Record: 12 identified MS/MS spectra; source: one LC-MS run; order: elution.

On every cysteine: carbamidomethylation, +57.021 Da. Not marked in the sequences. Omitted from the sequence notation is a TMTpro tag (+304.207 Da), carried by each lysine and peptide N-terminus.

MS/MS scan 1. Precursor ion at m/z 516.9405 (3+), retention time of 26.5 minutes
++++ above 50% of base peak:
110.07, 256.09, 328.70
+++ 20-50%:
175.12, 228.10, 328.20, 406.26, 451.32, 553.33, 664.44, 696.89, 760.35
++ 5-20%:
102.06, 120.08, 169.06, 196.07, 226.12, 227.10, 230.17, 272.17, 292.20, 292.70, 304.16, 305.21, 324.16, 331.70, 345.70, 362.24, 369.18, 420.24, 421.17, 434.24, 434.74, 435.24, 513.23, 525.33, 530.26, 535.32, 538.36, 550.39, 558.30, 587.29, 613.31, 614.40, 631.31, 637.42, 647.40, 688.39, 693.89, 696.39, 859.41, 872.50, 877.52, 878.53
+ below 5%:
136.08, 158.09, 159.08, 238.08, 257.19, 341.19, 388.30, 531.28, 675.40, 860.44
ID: TFHVETPEER (0.99)
Annotation:
y1: 175.12
y2: 304.16
y4: 530.26
y5: 631.31
y6: 760.35
b1: 406.26
b2: 553.33
b3²⁺: 345.70
y1-NH3: 158.09
y4-NH3: 513.23
b2-H2O: 535.32
a2: 525.33
imm(E): 102.06
imm(H): 110.07
imm(F): 120.08
tag ion: 305.21

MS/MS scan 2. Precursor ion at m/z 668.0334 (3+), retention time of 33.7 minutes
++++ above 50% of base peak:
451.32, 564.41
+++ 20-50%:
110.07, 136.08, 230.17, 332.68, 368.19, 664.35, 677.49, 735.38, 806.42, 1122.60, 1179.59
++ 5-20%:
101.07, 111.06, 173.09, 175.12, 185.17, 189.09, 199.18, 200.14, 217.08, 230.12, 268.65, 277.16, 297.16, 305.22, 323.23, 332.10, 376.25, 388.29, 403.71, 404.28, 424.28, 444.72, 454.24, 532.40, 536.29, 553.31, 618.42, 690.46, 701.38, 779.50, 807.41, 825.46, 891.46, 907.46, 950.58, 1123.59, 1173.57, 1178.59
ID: ACQAATSDSELLK (0.99)
Annotation:
y1: 451.32
y2: 564.41
y3: 677.49
b1: 376.25
b2: 536.29
b3: 664.35
b4: 735.38
b5: 806.42
b6: 907.46
internal AT: 173.09
internal TS: 189.09
internal SE: 217.08
imm(Q): 101.07
tag ion: 305.22

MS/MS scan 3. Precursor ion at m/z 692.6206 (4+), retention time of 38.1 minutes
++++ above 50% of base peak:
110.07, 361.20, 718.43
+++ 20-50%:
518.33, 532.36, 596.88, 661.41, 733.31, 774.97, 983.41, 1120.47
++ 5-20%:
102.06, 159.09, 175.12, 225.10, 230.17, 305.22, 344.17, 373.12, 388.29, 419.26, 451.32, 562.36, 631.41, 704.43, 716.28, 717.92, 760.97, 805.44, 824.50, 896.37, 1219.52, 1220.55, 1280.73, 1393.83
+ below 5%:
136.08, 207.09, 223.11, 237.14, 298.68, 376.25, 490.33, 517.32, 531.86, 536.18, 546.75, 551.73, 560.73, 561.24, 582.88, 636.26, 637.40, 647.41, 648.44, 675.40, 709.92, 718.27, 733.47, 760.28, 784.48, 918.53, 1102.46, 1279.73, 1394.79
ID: NVLKEENIVHSYPCDWR (0.99)
Annotation:
y1: 175.12
y2: 361.20
y4: 636.26
y5: 733.31
y6: 896.37
y7: 983.41
y8: 1120.47
y8²⁺: 560.73
b1: 419.26
b2: 518.33
b3: 631.41
b4²⁺: 532.36
b5²⁺: 596.88
b6²⁺: 661.41
b7²⁺: 718.43
b8²⁺: 774.97
b9²⁺: 824.50
y2-NH3: 344.17
y5-NH3: 716.28
y8-H2O: 1102.46
y8-H2O²⁺: 551.73
b7-NH3²⁺: 709.92
a2: 490.33
internal HS-H2O: 207.09
internal HS: 225.10
internal PCD: 373.12
internal KE: 562.36
internal KEEN: 805.44
imm(E): 102.06
imm(H): 110.07
imm(Y): 136.08
imm(W): 159.09
tag ion: 305.22
y8²⁺ iso1: 561.24

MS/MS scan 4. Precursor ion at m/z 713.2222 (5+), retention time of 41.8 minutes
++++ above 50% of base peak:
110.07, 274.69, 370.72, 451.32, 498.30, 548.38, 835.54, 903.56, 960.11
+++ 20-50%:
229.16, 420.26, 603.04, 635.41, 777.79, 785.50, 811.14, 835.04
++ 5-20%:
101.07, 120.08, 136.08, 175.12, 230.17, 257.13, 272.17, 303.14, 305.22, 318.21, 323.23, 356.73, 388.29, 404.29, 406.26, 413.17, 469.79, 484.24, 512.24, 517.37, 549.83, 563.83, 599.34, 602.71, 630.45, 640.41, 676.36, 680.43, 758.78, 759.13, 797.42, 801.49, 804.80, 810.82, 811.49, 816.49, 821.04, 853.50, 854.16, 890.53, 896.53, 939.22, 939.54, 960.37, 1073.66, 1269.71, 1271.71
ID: VILPPRPGPQPLVHIPEEGVQAGAGLSPK (0.99)
Annotation:
y1: 451.32
y2: 548.38
y2²⁺: 274.69
y3: 635.41
y3²⁺: 318.21
b1: 404.29
b2: 517.37
b3: 630.45
b10²⁺: 680.43
b12²⁺: 785.50
b13²⁺: 835.04
b14²⁺: 903.56
b14³⁺: 602.71
b15²⁺: 960.11
b15³⁺: 640.41
b18³⁺: 758.78
b19³⁺: 777.79
b20³⁺: 810.82
b21³⁺: 853.50
internal QAG: 257.13
internal PEEG: 413.17
internal PEEGV: 512.24
imm(Q): 101.07
imm(H): 110.07
tag ion: 305.22
b14³⁺ iso1: 603.04
b13²⁺ iso1: 835.54

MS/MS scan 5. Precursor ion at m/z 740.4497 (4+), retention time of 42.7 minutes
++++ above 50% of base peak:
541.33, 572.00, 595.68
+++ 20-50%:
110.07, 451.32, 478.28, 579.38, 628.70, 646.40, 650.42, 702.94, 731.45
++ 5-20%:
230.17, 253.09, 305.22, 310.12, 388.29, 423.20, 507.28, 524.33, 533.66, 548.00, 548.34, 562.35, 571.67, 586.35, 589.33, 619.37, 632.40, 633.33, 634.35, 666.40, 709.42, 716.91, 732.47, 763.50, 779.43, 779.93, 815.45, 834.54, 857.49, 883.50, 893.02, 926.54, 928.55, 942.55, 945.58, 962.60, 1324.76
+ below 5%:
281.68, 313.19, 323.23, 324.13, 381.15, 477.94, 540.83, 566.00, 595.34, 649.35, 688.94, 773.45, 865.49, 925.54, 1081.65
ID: SDAAKPLLGHDAVIQALAQK (0.99)
Annotation:
y1: 451.32
y2: 579.38
y3: 650.42
y4: 763.50
y5: 834.54
y6: 962.60
b2: 507.28
b4: 649.35
b5: 1081.65
b5²⁺: 541.33
b7²⁺: 646.40
b8²⁺: 702.94
b9²⁺: 731.45
b10³⁺: 533.66
b11²⁺: 857.49
b11³⁺: 572.00
b12²⁺: 893.02
b12³⁺: 595.68
b13²⁺: 942.55
b13³⁺: 628.70
b14³⁺: 666.40
y2-NH3: 562.35
y2-NH3²⁺: 281.68
internal HD: 253.09
internal GHD: 310.12
internal IQA: 313.19
internal HDA: 324.13
internal GHDA: 381.15
internal LGHD: 423.20
imm(H): 110.07
tag ion: 305.22

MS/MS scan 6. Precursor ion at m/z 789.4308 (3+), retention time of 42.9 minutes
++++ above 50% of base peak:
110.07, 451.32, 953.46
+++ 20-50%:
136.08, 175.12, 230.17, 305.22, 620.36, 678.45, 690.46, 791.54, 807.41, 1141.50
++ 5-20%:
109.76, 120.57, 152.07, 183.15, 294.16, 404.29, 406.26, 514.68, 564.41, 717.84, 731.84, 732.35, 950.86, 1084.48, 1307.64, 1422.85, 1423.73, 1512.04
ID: TVDMSDMGPSHIINIK (0.99)
Annotation:
y1: 451.32
y2: 564.41
y3: 678.45
y4: 791.54
b1: 406.26
b3: 620.36
b6: 953.46
b7: 1084.48
b8: 1141.50
b11²⁺: 731.84
imm(H): 110.07
tag ion: 305.22

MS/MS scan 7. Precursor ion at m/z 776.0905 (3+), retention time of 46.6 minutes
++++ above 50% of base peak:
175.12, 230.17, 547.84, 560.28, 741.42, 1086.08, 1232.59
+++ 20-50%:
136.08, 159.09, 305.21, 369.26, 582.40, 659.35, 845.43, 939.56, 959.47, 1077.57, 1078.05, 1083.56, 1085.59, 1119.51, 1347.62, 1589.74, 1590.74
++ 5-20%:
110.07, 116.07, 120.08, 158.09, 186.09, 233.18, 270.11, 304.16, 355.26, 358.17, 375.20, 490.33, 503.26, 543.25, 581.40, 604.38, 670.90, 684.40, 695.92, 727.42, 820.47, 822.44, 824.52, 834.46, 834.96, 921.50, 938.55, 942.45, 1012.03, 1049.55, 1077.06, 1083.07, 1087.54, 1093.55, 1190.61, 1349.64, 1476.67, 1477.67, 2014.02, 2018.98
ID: KLEDLCNWVGQAER (0.99)
Annotation:
y1: 175.12
y2: 304.16
y3: 375.20
y4: 503.26
y5: 560.28
y6: 659.35
y7: 845.43
y8: 959.47
y9: 1119.51
y10: 1232.59
y11: 1347.62
y12: 1476.67
y13: 1589.74
b1²⁺: 369.26
b3²⁺: 490.33
b4²⁺: 547.84
b5²⁺: 604.38
b6²⁺: 684.40
b7²⁺: 741.42
b8²⁺: 834.46
y1-NH3: 158.09
y3-NH3: 358.17
y5-NH3: 543.25
y8-NH3: 942.45
internal GQ: 186.09
imm(W): 159.09
tag ion: 305.21
b8²⁺ iso1: 834.96
y12 iso1: 1477.67
y13 iso1: 1590.74

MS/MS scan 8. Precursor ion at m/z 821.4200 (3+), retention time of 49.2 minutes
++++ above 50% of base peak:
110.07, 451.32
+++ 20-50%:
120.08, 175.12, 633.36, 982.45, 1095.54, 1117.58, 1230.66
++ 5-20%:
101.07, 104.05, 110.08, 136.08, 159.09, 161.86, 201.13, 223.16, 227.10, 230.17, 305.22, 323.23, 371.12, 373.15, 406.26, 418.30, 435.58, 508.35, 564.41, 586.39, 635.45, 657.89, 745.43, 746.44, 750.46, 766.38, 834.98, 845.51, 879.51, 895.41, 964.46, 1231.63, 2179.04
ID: QSMDESLHLGWELEQISR (0.90)
Annotation:
y1: 175.12
y6: 745.43
y9: 1117.58
y10: 1230.66
b4: 766.38
b5: 895.41
b6: 982.45
b7: 1095.54
precursor²⁺: 1231.63
internal SL: 201.13
internal GWE: 373.15
imm(Q): 101.07
imm(M): 104.05
imm(H): 110.07
imm(W): 159.09
tag ion: 305.22

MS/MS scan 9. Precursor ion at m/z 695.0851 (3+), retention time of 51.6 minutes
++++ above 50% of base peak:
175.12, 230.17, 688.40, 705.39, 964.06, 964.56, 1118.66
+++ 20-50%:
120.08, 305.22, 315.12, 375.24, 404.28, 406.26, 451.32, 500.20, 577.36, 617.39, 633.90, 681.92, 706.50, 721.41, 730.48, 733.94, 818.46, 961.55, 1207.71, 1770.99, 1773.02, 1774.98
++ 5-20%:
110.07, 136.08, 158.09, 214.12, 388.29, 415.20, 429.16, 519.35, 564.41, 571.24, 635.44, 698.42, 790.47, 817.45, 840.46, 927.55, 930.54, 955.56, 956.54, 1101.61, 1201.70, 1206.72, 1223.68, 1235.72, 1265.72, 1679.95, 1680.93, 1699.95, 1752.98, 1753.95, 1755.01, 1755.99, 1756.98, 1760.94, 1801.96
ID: TLSDKLEALESLR (0.99)
Annotation:
y1: 175.12
y3: 375.24
y6: 688.40
y7: 817.45
y8: 930.54
y9²⁺: 681.92
b1: 406.26
b2: 519.35
b4: 721.41
b5²⁺: 577.36
b6²⁺: 633.90
b7²⁺: 698.42
b8²⁺: 733.94
y1-NH3: 158.09
internal DKLE: 790.47
tag ion: 305.22

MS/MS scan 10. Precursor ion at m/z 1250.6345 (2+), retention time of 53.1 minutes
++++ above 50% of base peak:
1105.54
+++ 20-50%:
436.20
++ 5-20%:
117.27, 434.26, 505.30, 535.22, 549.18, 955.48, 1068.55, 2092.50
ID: EASFSELVLDPGTSVIDTCR (0.90)
Annotation:
y3: 436.20
y10: 1105.54
b1: 434.26
b2: 505.30
b6: 955.48
b7: 1068.55

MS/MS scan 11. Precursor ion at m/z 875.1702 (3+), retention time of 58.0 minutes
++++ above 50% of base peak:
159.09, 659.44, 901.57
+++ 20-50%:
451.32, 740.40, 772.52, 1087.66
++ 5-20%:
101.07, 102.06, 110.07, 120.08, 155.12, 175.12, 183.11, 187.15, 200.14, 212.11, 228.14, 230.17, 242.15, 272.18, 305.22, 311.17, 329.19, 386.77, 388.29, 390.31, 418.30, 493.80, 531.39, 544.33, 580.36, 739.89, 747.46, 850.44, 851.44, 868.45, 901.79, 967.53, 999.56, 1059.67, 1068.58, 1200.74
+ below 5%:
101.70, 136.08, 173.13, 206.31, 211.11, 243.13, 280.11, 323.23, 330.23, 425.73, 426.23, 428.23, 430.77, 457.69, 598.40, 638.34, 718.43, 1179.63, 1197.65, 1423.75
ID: LLQLEWLQVQTVQCEK (0.99)
Annotation:
y1: 451.32
y2: 580.36
y3: 740.40
y4: 868.45
y5: 967.53
y6: 1068.58
y9: 1423.75
b1: 418.30
b2: 531.39
b3: 659.44
b4: 772.52
b5: 901.57
b6: 1087.66
b7: 1200.74
y4-H2O: 850.44
y4-NH3: 851.44
y4-H2O²⁺: 425.73
a1: 390.31
internal QV-CO: 200.14
internal QV: 228.14
internal LQ: 242.15
internal LE: 243.13
internal VQT-H2O: 311.17
internal VQT: 329.19
internal WLQ: 428.23
imm(Q): 101.07
imm(E): 102.06
imm(W): 159.09
tag ion: 305.22
y4-H2O²⁺ iso1: 426.23

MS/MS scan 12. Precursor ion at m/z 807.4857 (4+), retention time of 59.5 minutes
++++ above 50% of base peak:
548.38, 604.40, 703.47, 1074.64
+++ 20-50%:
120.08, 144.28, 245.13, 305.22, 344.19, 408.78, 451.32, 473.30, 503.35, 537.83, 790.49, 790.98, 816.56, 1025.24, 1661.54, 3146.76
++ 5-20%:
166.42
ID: VVTVLEEPFVMVSENVLGKPK (0.90)
Annotation:
y1: 451.32
y2: 548.38
y9²⁺: 790.49
b2: 503.35
b3: 604.40
b4: 703.47
b5: 816.56
b7: 1074.64
internal PF: 245.13
imm(F): 120.08
tag ion: 305.22

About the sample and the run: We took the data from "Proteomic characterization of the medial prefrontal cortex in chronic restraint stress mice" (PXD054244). Sample species: Mus musculus. Sample conditions: material: medial prefrontal cortex. The peptides result from digestion with trypsin. Spectra were acquired on Orbitrap Fusion Lumos.